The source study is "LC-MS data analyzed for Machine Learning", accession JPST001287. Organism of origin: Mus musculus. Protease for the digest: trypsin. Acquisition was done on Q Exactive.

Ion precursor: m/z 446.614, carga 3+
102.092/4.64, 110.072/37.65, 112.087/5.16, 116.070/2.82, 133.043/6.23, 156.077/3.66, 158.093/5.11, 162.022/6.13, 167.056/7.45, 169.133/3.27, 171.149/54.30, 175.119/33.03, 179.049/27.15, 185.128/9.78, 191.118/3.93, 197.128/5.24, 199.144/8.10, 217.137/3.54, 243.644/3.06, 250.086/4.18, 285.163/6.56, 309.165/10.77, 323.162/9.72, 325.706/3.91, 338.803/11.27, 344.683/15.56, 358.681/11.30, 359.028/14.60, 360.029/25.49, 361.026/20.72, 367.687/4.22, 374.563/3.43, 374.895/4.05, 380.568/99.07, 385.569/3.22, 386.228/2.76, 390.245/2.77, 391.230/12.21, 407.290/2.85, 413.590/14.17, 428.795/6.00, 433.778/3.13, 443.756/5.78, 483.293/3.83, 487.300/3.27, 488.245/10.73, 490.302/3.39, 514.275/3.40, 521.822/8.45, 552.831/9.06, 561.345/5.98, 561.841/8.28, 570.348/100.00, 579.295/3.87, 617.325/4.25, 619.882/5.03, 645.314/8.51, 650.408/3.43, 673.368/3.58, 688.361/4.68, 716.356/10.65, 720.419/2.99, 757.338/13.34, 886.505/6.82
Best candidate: VVPK[+28.0313]GK[+28.0313]GEQIAR
Match probability: 0.90
Also possible: n/a
Modifications: dimethylation on K4 and dimethylation on K6 | Elemental formula: C60H108N18O16 | Calculated mass: 1336.8191 Da | Protein's organism: Mus musculus | Residues the ladder does not order: G5-K6, G7-E8, I10-A11
Marked peaks: y1 at 175.119, y4 at 487.300, y6 at 673.368, y8 at 886.505, y8^2 at 443.756, y9^2 at 521.822, y10^2 at 570.348, y10^3 at 380.568, y11^2 at 619.882, y11^3 at 413.590, b2 at 199.144, b9^2 at 490.302, y1-NH3 at 158.093, y10-H2O^2 at 561.345, y10-NH3^2 at 561.841, a2 at 171.149, imm. R-NH3 at 112.087